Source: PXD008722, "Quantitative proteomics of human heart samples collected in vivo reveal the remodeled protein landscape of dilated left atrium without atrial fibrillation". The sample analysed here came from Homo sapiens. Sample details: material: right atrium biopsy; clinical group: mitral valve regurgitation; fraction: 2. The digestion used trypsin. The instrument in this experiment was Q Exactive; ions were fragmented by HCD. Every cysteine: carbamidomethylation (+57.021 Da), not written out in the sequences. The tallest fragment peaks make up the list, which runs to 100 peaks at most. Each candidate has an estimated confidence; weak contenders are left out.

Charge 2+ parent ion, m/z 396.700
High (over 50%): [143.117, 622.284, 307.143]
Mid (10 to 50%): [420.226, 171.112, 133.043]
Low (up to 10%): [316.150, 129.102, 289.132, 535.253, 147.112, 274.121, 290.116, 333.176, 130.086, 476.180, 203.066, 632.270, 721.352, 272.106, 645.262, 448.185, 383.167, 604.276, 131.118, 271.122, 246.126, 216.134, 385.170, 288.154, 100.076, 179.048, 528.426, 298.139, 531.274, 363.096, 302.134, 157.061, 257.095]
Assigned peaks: y1-H2O 129.102 | y1-NH3 130.086 | Imm-C(cam) 133.043 | a2 143.117 | y1 147.112 | b2 171.112 | int. SD 203.066 | int. IC-CO 246.126 | int. IC 274.121 | y2-H2O 289.132 | y2-NH3 290.116 | int. SDI-H2O 298.139 | int. VSD 302.134 | y2 307.143 | int. SDI 316.150 | y3 420.226 | int. SDIC 476.180 | y4 535.253 | y5-H2O 604.276 | y5 622.284 | y6 721.352
Top candidate: AVSDICK (confidence 99%)
Formula: C32H57N9O12S
Monoisotopic mass: 791.3847 Da
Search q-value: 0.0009
Neutral mass: 791.385 Da
Order not shown by the fragments: none